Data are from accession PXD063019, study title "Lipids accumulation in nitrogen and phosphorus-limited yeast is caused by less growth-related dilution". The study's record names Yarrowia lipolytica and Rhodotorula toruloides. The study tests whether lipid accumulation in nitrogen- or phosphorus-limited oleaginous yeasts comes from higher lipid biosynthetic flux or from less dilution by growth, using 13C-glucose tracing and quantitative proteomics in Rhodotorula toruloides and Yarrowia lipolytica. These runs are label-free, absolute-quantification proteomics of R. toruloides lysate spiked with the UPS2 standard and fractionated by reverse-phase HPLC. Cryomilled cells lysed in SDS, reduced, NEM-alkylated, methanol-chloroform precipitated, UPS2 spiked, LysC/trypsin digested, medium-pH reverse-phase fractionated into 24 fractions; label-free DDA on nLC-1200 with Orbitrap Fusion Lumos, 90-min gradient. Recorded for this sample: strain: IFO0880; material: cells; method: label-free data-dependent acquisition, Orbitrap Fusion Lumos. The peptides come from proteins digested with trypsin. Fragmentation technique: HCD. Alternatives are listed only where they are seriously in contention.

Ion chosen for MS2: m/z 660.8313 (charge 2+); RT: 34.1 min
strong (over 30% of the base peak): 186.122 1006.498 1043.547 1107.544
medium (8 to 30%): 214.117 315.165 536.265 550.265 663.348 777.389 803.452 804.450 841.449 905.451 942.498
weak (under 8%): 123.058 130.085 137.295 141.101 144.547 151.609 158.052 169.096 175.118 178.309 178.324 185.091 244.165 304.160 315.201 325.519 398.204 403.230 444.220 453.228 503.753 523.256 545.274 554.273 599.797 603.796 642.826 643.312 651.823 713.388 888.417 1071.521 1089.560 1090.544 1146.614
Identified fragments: 175.12 -> y(1); 304.16 -> y(2); 403.23 -> y(3); 550.27 -> y(4); 663.35 -> y(5); 777.39 -> y(6); 905.45 -> y(7); 453.23 -> y(7)(2+); 1006.50 -> y(8); 503.75 -> y(8)(2+); 1107.54 -> y(9); 554.27 -> y(9)(2+); 214.12 -> b(2); 315.17 -> b(3); 713.39 -> y(6)-CH4SO; 841.45 -> y(7)-CH4SO; 888.42 -> y(7)-NH3; 444.22 -> y(7)-H2O(2+); 942.50 -> y(8)-CH4SO; 1043.55 -> y(9)-CH4SO; 545.27 -> y(9)-H2O(2+); 398.20 -> b(4)-H2O; 186.12 -> a(2); 651.82 -> precursor-H2O(2+)
Assignment: NVTTQNLM(+15.99)VER (prob. 99%)
Modified residues: oxidation on M8 | Elemental formula: C53H93N17O20S | Calculated mass: 1319.6503 Da | Backbone bonds with an ion: 9 of 10 | Measured neutral mass: 1319.648 Da | Residues whose order the peaks leave open: N1-V2